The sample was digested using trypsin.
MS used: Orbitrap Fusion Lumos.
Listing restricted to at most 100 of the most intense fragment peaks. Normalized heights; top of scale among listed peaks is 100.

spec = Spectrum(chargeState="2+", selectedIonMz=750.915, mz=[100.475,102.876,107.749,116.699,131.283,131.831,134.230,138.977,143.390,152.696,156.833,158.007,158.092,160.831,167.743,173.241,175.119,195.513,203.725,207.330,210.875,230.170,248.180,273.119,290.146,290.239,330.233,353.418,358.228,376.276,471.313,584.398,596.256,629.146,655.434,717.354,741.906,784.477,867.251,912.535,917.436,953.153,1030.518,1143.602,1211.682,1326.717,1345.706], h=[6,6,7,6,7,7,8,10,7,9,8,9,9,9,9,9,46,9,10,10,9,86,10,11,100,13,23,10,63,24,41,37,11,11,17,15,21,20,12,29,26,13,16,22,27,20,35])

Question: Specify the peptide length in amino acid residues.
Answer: Number of residues: 11.

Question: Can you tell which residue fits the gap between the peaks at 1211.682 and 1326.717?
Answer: It works out to 115.035, which fits aspartate (D) (residue mass 115.027).

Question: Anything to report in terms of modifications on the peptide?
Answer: Yes, the peptide has a TMT 6/10/11-plex tag on the N-terminus.

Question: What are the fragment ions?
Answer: 175.119 y1+ | 290.146 y2+ | 717.354 y6+ | 917.436 y8+ | 1030.518 y9+ | 1143.602 y10+ | 358.228 b1+ | 471.313 b2+ | 584.398 b3+ | 655.434 b4+ | 784.477 b5+ | 912.535 b6+ | 1211.682 b9+ | 1326.717 b10+ | 158.092 y1-NH3+ | 273.119 y2-NH3+ | 330.233 a1+ | 741.906 precursor-H2O++ | 230.170 cleaved tag

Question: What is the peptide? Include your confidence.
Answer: [TMT6plex]-QLLAEQLADDR - 99%

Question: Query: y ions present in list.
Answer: y1, y2, y6, y8, y9 and y10.

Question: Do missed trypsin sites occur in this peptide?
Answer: The peptide contains none.

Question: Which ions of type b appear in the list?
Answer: b1, b2, b3, b4, b5, b6, b9 and b10.

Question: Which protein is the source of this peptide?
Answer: Syntaxin-16 (STX16, A0A8I3NQH2), residues 22 to 32.